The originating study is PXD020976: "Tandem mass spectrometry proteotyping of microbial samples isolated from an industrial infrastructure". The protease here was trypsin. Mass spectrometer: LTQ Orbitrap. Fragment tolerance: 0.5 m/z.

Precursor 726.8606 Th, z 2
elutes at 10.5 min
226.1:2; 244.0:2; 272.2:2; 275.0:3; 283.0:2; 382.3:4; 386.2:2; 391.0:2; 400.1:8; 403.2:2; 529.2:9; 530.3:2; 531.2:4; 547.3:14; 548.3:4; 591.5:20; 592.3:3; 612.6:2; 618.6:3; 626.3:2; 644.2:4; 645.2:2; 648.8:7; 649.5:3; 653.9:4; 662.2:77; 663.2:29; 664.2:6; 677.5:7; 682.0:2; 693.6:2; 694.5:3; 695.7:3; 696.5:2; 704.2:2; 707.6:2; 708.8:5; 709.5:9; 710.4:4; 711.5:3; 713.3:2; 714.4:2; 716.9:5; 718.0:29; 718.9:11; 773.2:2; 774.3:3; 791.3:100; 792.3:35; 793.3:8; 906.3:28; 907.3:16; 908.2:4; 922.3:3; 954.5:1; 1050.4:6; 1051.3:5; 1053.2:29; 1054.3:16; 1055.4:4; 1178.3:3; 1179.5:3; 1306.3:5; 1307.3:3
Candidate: VGDKFDPYQQGAK
Confidence in the match: 99%
Modified residues: none
Monoisotopic mass: 1451.7045 Da
Mass error: +1.5 ppm
Matched intensity: 78%
Bond coverage: 8 of 12
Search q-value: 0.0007
Stretches of unproven order: V1-G2, P7-Y8, G11-K13
Peak labels: 275.0: y3, 403.2: y4, 531.2: y5, 791.3: y7, 906.3: y8, 1053.2: y9, 591.5: y10²⁺, 648.8: y11²⁺, 400.1: b4, 547.3: b5, 662.2: b6, 922.3: b8, 1050.4: b9, 1178.3: b10, 773.2: y7-H2O, 774.3: y7-NH3, 529.2: b5-H2O, 644.2: b6-H2O, 244.0: a3, 718.0: precursor-H2O²⁺, 548.3: b5+i, 663.2: b6+i, 792.3: y7+i, 907.3: y8+i, 1051.3: b9+i, 1054.3: y9+i, 1179.5: b10+i